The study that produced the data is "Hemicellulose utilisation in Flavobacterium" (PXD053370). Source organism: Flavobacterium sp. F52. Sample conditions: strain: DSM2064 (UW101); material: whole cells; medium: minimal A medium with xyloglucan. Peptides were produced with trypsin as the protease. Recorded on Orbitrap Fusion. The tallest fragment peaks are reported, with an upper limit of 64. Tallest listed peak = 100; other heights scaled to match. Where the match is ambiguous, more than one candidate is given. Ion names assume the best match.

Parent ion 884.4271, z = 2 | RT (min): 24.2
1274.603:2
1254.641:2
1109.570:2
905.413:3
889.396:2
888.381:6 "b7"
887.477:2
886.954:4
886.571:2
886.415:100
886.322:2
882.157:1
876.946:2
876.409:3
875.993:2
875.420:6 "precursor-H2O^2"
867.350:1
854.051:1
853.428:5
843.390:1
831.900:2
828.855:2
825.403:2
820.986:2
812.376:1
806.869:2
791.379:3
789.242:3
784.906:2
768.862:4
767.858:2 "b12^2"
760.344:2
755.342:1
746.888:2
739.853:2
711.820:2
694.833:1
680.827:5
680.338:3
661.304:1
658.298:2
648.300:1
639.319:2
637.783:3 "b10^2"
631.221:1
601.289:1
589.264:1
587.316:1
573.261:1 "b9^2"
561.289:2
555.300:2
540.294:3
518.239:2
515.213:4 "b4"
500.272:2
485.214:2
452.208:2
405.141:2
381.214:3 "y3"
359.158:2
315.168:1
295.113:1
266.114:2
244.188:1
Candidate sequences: {"RENDMLEKEEIFSK": "90%"}
Modified residues: none | Calculated mass: 1766.8509 Da | Error: -6.4 ppm | Backbone bonds with an ion: 6 of 13 | Observed mass: 1766.840 Da | Residues the ladder does not order: R1-D4, M5-E7, K8-E9, S13-K14